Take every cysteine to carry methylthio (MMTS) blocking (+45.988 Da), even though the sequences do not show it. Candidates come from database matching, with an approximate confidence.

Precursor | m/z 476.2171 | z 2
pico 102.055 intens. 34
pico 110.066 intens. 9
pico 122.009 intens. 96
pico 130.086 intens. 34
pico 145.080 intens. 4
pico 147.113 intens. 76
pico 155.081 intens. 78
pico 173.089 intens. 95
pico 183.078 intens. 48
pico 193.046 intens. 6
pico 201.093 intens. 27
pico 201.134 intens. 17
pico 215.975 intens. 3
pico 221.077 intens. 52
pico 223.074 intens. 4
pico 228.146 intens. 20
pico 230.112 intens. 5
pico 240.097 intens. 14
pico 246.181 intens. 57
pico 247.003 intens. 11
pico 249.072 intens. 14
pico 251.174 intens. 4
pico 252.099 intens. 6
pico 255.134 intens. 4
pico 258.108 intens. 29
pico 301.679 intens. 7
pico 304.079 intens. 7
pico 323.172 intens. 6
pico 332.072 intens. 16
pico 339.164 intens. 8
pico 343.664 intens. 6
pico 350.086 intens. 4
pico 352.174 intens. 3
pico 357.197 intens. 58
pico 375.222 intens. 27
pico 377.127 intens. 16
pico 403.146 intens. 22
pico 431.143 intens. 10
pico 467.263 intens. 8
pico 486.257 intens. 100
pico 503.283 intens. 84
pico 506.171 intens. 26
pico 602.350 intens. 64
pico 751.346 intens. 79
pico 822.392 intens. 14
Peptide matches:
  EACVQEVK | 99%
Monoisotopic mass: 950.4201 Da; Precursor mass error: -0.5 ppm; Intensity explained: 61%; Bonds covered: 7 of 7; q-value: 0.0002
Labelled peaks: 102.06 [a1], 130.09 [y1-NH3], 147.11 [y1], 183.08 [b2-H2O], 221.08 [int(CV-CO)], 230.11 [int(QE-CO)], 240.10 [int(QE-H2O)], 246.18 [y2], 249.07 [int(CV)], 258.11 [int(QE)], 301.68 [y5++], 332.07 [b3-H2O], 350.09 [b3], 375.22 [y3], 431.14 [b4-H2O], 486.26 [y4-NH3], 503.28 [y4], 506.17 [int(CVQE)], 602.35 [y5], 751.35 [y6], 822.39 [y7]

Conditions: Sample origin: Arabidopsis thaliana. The digesting enzyme was trypsin. Data were collected on Orbitrap Exploris 480.